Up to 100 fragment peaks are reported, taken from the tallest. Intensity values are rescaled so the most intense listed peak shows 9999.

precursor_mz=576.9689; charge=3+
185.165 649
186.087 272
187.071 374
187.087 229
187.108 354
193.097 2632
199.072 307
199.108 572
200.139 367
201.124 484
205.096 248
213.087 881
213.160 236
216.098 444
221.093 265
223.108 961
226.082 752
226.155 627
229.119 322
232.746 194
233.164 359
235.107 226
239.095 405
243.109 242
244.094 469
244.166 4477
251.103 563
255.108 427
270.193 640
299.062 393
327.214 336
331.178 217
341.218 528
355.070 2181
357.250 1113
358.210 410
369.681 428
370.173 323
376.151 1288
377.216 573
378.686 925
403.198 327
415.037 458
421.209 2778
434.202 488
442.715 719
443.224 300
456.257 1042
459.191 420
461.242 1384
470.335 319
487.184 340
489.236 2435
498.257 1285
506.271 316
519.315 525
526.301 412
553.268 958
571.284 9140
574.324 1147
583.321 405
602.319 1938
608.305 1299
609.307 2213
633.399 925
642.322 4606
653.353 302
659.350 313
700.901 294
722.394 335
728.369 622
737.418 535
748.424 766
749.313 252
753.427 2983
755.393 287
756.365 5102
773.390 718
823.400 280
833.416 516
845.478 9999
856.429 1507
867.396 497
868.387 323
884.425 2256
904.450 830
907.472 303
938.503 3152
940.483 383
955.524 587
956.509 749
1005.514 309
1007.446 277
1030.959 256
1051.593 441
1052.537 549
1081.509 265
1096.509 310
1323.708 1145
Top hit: RIGEDANQPDYLLPK
Probability correct: 99%
Could also be: none
Formula: C76H121N21O25
Mass error: +0.4 ppm
Explained intensity: 56%
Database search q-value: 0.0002
Taxon: Saccharomyces cerevisiae
Stretches of unproven order: R1-I2, P14-K15
Peak assignments: 244.166 y(2); 357.250 y(3); 470.335 y(4); 633.399 y(5); 748.424 y(6); 845.478 y(7); 270.193 b(2); 327.214 b(3); 456.257 b(4); 571.284 b(5); 642.322 b(6); 756.365 b(7); 378.686 b(7)²⁺; 884.425 b(8); 442.715 b(8)²⁺; 1096.509 b(10); 226.155 y(2)-H2O; 955.524 y(8)-H2O; 956.509 y(8)-NH3; 553.268 b(5)-H2O; 369.681 b(7)-H2O²⁺; 370.173 b(7)-NH3²⁺; 867.396 b(8)-NH3; 434.202 b(8)-NH3²⁺; 728.369 a(7); 856.429 a(8); 186.087 int(AN); 187.071 int(GE); 213.087 int(PD); 243.109 int(NQ); 376.151 int(PDY); 489.236 int(PDYL); 602.319 int(PDYLL)

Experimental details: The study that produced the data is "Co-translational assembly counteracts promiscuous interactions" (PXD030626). The sample under study is from Saccharomyces cerevisiae. Sample conditions: material: affinity pull-down eluate. The enzyme used for digestion was trypsin. For these measurements the instrument was Orbitrap Fusion Lumos. The software merged each recognised isotope cluster into one peak at charge 1.